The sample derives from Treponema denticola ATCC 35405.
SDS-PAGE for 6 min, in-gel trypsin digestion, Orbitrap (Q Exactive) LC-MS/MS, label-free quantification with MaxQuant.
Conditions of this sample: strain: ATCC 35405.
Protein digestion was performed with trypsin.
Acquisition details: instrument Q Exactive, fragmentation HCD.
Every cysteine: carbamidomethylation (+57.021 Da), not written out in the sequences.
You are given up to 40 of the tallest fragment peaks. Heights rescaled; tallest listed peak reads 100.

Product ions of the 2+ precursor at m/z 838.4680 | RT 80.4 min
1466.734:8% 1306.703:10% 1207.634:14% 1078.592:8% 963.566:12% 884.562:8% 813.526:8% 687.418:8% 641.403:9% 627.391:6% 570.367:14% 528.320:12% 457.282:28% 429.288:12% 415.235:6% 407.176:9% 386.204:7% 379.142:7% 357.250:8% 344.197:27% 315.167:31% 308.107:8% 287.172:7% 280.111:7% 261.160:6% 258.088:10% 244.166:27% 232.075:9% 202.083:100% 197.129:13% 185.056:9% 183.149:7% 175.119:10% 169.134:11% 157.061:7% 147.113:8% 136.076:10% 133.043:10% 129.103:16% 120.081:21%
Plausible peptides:
- SNIACFVAPVFLLPK: 0.99
Modified residues: only the fixed ones
Backbone bonds with an ion: 8 of 14
Source protein: DUF5723 domain-containing protein (TDE_1490, Q73ML8)
Residues: 276-290
Organism: Treponema denticola
Measured neutral mass: 1674.921 Da
Residues the ladder does not order: S1-N2, C5-V7, P9-L12
Assigned peaks: 120.081 = F immonium, 129.103 = y1-18, 133.043 = C(cam) immonium, 147.113 = y1, 169.134 = internal-PV-28, 185.056 = b2-17, 197.129 = internal-PV, 202.083 = b2, 232.075 = internal-AC, 244.166 = y2, 261.160 = internal-FL, 280.111 = internal-CF-28, 287.172 = a3, 308.107 = internal-CF, 315.167 = b3, 344.197 = internal-PVF, 357.250 = y3, 379.142 = internal-ACF, 386.204 = b4, 407.176 = internal-CFV, 415.235 = internal-FVAP, 457.282 = internal-PVFL, 570.367 = internal-PVFLL, 813.526 = y7, 884.562 = y8
Apparently also in the isolation window: LPCVEDYLSVVLNR [z=2] - 175.119 = y1, 687.418 = y6, 963.566 = y8, 1078.592 = y9, 1207.634 = y10, 1306.703 = y11, 1466.734 = y12